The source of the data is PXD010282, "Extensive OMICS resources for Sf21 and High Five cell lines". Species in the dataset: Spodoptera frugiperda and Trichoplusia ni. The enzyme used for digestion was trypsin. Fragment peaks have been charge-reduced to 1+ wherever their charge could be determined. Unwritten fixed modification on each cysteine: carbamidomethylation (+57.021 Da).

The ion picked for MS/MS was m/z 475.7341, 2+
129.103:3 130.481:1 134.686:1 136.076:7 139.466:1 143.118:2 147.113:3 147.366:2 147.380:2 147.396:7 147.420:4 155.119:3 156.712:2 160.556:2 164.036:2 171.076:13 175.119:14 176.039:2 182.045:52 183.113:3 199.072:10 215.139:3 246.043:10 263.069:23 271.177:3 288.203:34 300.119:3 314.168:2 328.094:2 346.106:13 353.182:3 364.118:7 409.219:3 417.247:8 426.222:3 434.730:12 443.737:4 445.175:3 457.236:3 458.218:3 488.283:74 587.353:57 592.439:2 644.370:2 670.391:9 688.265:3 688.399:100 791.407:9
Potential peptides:
1. DM(ox)TVAELR	confident, 99%
Modifications: oxidation on M2; Theoretical neutral mass: 949.4539 Da; Precursor error: -0.2 ppm; Matched intensity: 69%; Backbone bonds with an ion: 6 of 7; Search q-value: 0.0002; Precursor neutral mass: 949.454 Da
Matched peaks: 688.399 [y6+], 488.283 [y4+], 587.353 [y5+], 288.203 [y2+], 263.069 [b2+], 175.119 [y1+], 346.106 [b3-H2O+], 199.072 [b2-CH4SO+], 670.391 [y6-H2O+], 417.247 [y3+], 364.118 [b3+], 443.737 [prec-CH4SO++], 300.119 [b3-CH4SO+], 445.175 [b4-H2O+], 271.177 [y2-NH3+], 409.219 [y7-H2O++], 314.168 [internal AEL]